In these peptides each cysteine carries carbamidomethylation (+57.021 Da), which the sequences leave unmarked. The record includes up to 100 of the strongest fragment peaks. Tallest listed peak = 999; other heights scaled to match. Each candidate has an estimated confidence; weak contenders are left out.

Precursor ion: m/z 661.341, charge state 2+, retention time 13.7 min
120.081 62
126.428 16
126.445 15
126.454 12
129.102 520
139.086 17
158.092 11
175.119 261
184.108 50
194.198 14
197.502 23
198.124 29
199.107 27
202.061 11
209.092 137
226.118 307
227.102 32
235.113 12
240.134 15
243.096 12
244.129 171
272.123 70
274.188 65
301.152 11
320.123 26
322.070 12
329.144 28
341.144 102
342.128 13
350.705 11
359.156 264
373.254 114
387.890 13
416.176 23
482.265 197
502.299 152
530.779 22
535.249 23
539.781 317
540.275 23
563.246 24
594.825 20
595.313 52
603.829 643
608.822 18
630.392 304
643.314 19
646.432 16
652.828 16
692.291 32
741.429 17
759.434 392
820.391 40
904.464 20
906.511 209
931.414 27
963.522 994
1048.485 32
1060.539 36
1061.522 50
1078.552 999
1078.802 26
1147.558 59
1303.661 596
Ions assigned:
  120.081 imm. F
  158.092 y1-17
  175.119 y1
  226.118 b2-18
  227.102 b2-17
  244.129 b2
  274.188 y2
  301.152 KDG internal
  320.123 DGF internal
  341.144 b3-18
  342.128 b3-17
  359.156 b3
  373.254 y3
  416.176 b4
  482.265 y8^2
  502.299 y4
  530.779 y9-18^2
  535.249 a5
  539.781 y9^2
  563.246 b5
  594.825 y10-18^2
  595.313 y10-17^2
  603.829 y10^2
  630.392 y5
  652.828 precursor-17^2
  692.291 b6
  741.429 y6-18
  759.434 y6
  820.391 b7
  906.511 y7
  931.414 b8-18
  963.522 y8
  1048.485 b9
  1060.539 y9-18
  1061.522 y9-17
  1078.552 y9
  1147.558 b10
Suggested sequence: DKDGFEKEVVR [firm]
Monoisotopic mass: 1320.6674 Da; Explained intensity: 78%; Backbone bonds with an ion: 10 of 10; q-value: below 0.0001; Protein match: Alpha-1,4 glucan phosphorylase (SMACR_09126, A0A8S8ZGG3); Organism: Sordaria macrospora; Order not fixed by the main ion series: none

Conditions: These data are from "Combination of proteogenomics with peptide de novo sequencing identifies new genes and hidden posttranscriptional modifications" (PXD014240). The sample material stems from Sordaria macrospora. Experimental condition: strain: R19027 (wild type); genotype: wild type; genome: PRJNA391581; material: mycelium; time: 7 days; medium: BMM liquid medium; method: trypsin digestion, pH 8. The peptides come from proteins digested with trypsin.